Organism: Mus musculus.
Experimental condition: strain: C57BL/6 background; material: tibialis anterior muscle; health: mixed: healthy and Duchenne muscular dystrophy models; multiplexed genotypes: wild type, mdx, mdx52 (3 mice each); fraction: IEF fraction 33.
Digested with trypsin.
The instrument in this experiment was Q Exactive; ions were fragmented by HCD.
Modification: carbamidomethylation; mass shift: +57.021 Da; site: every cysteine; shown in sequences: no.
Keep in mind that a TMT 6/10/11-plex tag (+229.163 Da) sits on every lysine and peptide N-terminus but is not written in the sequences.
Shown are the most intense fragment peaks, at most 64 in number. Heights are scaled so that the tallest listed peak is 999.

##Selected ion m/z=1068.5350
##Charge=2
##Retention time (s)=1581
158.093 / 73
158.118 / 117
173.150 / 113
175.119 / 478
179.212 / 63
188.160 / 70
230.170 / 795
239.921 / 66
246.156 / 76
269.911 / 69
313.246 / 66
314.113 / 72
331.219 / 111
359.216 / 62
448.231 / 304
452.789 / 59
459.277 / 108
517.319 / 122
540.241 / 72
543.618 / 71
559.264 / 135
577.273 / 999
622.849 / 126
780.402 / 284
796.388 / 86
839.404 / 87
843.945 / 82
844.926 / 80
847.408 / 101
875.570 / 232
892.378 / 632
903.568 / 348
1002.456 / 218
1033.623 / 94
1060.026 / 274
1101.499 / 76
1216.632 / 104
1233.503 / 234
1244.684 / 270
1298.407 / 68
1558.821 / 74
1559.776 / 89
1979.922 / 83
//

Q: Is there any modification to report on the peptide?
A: Yes. To report: oxidation on W12.

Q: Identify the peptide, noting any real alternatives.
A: TQSKPEDEADEW[+15.9949]AR
Probability: 90%

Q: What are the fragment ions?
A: 577.273: y4; 230.170: cleaved tag; 892.378: y7; 175.119: y1; 903.568: b4; 448.231: y3; 780.402: b10++; 1060.026: precursor-NH3++; 1244.684: b7; 1233.503: y10; 875.570: a4; 559.264: y4-H2O; 622.849: b7++; 331.219: b1; 459.277: b2; 839.404: y12++; 844.926: b11++; 246.156: y2; 158.093: y1-NH3

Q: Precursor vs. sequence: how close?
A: The error is +0.8 ppm relative to the theoretical m/z of 1068.5341.

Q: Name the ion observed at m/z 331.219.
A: The peak at m/z 331.219 belongs to b1, i.e. the first residue (T), charge 1+.

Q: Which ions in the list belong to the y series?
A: y1, y2, y3, y4, y7, y10 and y12.

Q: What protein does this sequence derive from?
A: LIM domain-binding protein 3 (Ldb3, Q9JKS4), residues 249 to 262.